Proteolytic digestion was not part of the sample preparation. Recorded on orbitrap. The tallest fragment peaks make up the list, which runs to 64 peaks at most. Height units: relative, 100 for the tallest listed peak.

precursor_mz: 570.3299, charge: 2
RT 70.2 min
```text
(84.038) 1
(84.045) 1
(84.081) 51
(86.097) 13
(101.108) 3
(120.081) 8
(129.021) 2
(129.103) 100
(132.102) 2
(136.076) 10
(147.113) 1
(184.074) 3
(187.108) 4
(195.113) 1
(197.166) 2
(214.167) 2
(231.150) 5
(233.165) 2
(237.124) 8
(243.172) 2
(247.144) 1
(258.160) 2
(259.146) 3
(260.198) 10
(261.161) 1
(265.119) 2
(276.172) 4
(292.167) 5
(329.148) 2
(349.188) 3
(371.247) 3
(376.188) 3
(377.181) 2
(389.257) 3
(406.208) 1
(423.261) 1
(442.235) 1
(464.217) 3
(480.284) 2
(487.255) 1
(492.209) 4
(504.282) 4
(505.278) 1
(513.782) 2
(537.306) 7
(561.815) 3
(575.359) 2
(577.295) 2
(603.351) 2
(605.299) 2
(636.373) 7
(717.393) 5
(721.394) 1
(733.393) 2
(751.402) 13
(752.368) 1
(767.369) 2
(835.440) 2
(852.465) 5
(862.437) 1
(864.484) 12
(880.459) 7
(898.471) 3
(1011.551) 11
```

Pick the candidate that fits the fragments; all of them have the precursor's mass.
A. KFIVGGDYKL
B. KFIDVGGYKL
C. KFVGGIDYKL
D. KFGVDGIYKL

Selected: B, KFIDVGGYKL.

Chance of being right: 99%
Annotated peaks: 84.081 [Imm-K-NH3], 86.097 [Imm-L/I], 751.402 [y7+], 864.484 [y8+], 1011.551 [y9+], 260.198 [y2+], 136.076 [Imm-Y], 120.081 [Imm-F], 880.459 [b8+], 636.373 [y6+], 537.306 [y5+], 852.465 [a8+], 717.393 [b7+], 504.282 [b4+], 276.172 [b2+], 389.257 [b3+], 371.247 [b3-H2O+], 101.108 [a1+], 349.188 [GYK internal], 259.146 [b2-NH3+], 376.188 [FID internal], 561.815 [prec-NH3++], 132.102 [y1+], 329.148 [DVGG internal], 603.351 [b5+], 258.160 [b2-H2O+], 377.181 [VGGY internal], 243.172 [y2-NH3+], 575.359 [a5+], 733.393 [y7-H2O+], 480.284 [y4+], 487.255 [b4-NH3+], 423.261 [y3+], 406.208 [GGYK internal]